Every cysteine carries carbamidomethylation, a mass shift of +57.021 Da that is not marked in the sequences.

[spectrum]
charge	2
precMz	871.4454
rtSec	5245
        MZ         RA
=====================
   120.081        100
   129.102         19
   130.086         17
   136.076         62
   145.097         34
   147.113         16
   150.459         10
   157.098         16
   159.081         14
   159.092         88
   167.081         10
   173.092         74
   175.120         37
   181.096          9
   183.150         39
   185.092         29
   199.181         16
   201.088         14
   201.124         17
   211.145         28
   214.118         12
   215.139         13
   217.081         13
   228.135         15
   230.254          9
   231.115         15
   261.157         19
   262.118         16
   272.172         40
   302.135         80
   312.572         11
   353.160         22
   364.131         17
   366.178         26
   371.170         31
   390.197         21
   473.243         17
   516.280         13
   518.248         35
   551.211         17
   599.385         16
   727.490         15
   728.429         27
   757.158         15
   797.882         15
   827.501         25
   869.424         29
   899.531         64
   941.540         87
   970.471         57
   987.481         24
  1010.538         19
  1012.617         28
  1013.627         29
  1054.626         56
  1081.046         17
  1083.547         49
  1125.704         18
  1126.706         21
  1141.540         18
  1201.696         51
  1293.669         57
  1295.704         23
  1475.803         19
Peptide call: TAEFPILTGFFQNEK - secure
Mods: none
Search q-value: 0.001
Neutral mass: 1740.876 Da
Cleavage: one end was not made by the enzyme
Stretches of unproven order: T1-A2, P5-I6, G9-Q12, N13-E14
Peak assignments:
120.081 → F immonium
302.135 → b3
173.092 → b2
970.471 → y8
1293.669 → y11
1083.547 → y9
145.097 → a2
869.424 → y7
390.197 → y3
129.102 → y1-H2O
130.086 → y1-NH3
147.113 → y1

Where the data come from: Proteins were subjected to digestion with trypsin. Precursors were fragmented using HCD.